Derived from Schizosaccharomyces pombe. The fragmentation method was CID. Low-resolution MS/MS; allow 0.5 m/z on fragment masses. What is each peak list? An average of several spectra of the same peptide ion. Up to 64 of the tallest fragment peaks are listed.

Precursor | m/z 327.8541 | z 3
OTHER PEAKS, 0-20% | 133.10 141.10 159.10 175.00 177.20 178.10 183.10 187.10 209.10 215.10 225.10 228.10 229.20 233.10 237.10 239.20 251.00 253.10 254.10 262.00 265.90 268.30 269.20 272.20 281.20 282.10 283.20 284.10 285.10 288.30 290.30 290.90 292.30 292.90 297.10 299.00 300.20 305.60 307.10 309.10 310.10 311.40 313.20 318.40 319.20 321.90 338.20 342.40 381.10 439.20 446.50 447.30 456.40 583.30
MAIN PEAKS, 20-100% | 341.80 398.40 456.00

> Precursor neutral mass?
980.540 Da, calculated as (m/z − 1.00728) × 3.

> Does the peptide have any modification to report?
None.

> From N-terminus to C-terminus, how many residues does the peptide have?
Peptide length = 9 residues.

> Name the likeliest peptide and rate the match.
ADIVHALSR
How sure: 99%
Other contenders: none

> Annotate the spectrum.
a2 159.10, y1 175.00, b2 187.10, b3-H2O 282.10, y5++ 292.30, b3 300.20, y6++ 341.80, y7++ 398.40, y4 446.50, y8++ 456.00

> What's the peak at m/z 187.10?
The peak at m/z 187.10 belongs to b2, i.e. the first 2 residues (AD), charge 1+.

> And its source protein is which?
U3 small nucleolar RNA-associated protein 10 (utp10, O60179), residues 174 to 182.

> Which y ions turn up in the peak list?
y1, y4, y5, y6, y7 and y8.